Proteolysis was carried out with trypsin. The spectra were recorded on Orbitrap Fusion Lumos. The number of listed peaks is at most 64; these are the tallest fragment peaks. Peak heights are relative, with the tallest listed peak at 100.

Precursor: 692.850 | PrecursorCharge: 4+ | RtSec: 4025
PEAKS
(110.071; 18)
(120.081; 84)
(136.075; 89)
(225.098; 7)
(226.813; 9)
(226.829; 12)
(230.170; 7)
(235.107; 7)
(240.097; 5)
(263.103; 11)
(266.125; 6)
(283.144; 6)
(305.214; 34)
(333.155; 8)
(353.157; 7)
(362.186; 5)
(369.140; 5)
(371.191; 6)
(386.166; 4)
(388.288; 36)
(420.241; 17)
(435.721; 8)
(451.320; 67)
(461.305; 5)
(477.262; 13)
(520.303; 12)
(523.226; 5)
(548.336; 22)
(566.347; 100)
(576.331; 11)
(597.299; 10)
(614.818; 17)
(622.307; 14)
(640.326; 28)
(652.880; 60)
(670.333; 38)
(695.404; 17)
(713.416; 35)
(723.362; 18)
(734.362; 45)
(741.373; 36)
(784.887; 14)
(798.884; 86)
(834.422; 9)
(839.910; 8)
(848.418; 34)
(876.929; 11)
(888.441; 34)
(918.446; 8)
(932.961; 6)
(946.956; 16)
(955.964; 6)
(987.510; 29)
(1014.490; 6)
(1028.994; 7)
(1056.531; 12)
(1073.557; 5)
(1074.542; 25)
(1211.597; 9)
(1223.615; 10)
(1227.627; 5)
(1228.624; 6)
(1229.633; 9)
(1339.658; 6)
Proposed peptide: (+304.21)-DGYTFVSHQQEVGT(-18.01)GYFDK(+304.21) 0.90
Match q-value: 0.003
Residues whose order the peaks leave open: none
Labelled peaks:
566.347,y(2)
136.075,imm. Y
798.884,b(11)++
120.081,imm. F
451.320,y(1)
734.362,b(10)++
670.333,b(9)++
741.373,b(4)
713.416,y(3)
305.214,cleaved tag
848.418,b(12)++
888.441,b(5)
987.510,b(6)
640.326,b(3)
1074.542,b(7)
548.336,y(2)-H2O
110.071,imm. H
723.362,b(4)-H2O
695.404,y(3)-H2O
420.241,b(1)
946.956,b(15)++
477.262,b(2)
1056.531,b(7)-H2O
263.103,int FD
876.929,b(13)++
597.299,b(8)-H2O++
1211.597,b(8)
918.446,b(14)++
839.910,b(12)-NH3++
225.098,int SH
353.157,int SHQ
235.107,int FD-CO
1339.658,b(9)
266.125,int HQ
523.226,int HQQE
1073.557,y(7)
386.166,int QQE